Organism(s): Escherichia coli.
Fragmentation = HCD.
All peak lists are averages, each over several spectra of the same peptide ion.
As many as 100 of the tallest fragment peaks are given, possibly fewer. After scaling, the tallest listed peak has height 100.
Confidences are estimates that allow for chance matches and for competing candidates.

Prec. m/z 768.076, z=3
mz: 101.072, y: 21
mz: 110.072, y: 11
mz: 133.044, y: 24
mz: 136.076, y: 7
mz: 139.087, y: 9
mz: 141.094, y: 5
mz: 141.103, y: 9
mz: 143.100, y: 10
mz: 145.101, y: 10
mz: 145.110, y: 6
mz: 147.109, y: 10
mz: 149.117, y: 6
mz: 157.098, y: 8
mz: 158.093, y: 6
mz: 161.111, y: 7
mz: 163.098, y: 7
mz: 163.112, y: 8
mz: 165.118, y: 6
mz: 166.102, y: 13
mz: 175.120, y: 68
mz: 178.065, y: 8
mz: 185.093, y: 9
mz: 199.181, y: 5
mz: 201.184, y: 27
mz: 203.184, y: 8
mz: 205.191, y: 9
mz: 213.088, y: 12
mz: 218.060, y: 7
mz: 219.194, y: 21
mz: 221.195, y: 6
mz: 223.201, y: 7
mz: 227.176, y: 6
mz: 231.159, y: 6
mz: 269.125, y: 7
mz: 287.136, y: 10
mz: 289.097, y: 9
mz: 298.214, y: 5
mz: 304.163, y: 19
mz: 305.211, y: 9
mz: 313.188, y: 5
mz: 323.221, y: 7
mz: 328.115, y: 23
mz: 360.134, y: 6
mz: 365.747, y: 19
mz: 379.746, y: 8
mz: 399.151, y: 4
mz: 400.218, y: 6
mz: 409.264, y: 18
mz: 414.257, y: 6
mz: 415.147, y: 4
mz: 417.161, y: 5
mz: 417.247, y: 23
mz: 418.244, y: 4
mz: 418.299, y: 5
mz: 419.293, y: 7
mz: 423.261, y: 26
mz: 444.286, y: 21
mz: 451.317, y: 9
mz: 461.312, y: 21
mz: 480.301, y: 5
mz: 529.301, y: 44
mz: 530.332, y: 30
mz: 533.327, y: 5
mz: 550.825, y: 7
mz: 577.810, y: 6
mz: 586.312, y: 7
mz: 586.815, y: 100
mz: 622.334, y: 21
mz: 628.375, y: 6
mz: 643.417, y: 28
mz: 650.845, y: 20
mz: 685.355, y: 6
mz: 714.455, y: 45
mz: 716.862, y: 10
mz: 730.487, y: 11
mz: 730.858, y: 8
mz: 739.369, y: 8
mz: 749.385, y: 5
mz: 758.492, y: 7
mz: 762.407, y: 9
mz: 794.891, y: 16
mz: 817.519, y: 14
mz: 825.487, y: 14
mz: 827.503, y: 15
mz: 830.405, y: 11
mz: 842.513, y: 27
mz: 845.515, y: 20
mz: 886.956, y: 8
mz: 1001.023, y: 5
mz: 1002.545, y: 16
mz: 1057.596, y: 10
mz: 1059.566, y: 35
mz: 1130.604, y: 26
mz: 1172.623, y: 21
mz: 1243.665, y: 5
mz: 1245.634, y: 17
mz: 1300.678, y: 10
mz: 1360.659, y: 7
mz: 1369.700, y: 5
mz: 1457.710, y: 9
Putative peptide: (itraq8)-RPSLSPDDAGC(cam)QALLIER [0.99]
Modifications: an iTRAQ 8-plex tag on the N-terminus and carbamidomethylation on C11
Chemical formula: C90[13C]7H164N29[15N]O32S
Calculated monoisotopic mass: 2301.2054 Da
Cleavages seen: 15 of 17
From protein: Succinyl-diaminopimelate desuccinylase (dapE, P0AED7)
Species: Escherichia coli
Residues whose order the peaks leave open: P2-L4
Identified fragments: 101.072 imm. Q | 133.044 imm. C(cam) | 157.098 internal PS-CO | 158.093 y1-NH3 | 175.120 y1 | 185.093 internal PS | 199.181 internal LL-CO | 213.088 internal PD | 218.060 internal GC(cam) | 227.176 internal LL | 231.159 b1++ | 287.136 y2-NH3 | 289.097 internal C(cam)Q | 298.214 internal ALL | 304.163 y2 | 305.211 intact tag | 313.188 internal QAL | 328.115 internal PDD | 360.134 internal C(cam)QA | 379.746 b4++ | 399.151 internal PDDA | 400.218 y3-NH3 | 414.257 b5-H2O++ | 415.147 internal SPDD | 417.161 internal AGC(cam)Q | 417.247 y3 | 418.244 y3 isotope | 423.261 b5++ | 461.312 b1 | 529.301 b7++ | 530.332 y4 | 577.810 b8-H2O++ | 586.815 b8++ | 622.334 b9++ | 628.375 b3-NH3 | 643.417 y5 | 650.845 b10++ | 714.455 y6 | 730.487 a4 | 730.858 b11++ | 758.492 b4 | 762.407 prec-NH3+++ | 794.891 b12++ | 817.519 a5 | 825.487 y7-NH3 | 827.503 b5-H2O | 830.405 b13++ | 842.513 y7 | 845.515 b5 | 886.956 b14++ | 1002.545 y8 | 1057.596 b7 | 1059.566 y9 | 1130.604 y10 | 1172.623 b8 | 1243.665 b9 | 1245.634 y11 | 1300.678 b10 | 1360.659 y12 | 1457.710 y13